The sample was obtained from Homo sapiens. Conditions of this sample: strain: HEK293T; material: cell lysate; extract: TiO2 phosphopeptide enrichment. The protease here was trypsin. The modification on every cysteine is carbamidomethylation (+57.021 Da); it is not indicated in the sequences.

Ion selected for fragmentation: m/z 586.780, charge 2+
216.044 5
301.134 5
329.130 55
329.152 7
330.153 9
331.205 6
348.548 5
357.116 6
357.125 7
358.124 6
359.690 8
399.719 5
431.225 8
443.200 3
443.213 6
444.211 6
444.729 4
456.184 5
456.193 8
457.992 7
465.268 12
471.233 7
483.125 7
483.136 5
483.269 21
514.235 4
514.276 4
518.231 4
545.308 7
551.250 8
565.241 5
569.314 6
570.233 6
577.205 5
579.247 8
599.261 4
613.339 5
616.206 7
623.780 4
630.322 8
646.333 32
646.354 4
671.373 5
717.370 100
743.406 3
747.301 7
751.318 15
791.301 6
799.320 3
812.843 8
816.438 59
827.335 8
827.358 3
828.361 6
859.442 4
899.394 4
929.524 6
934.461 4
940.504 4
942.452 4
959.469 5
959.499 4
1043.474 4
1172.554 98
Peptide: Y(+79.97)IVAYHAAGK, probability 99%
PTMs: phosphorylation on Y1; Elemental formula: C52H78N13O16P; Backbone bonds with an ion: 6 of 9; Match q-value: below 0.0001; Protein's organism: Homo sapiens; Precursor neutral mass: 1171.545 Da; Stretches of unproven order: A7-K10
Peak assignments: a1 at 216.044, a2 at 329.130, b2 at 357.125, b3 at 456.193, y9^2 at 465.268, y5 at 483.269, y6 at 646.333, y7 at 717.370, y8 at 816.438, b6 at 827.358, y9 at 929.524, p at 1172.554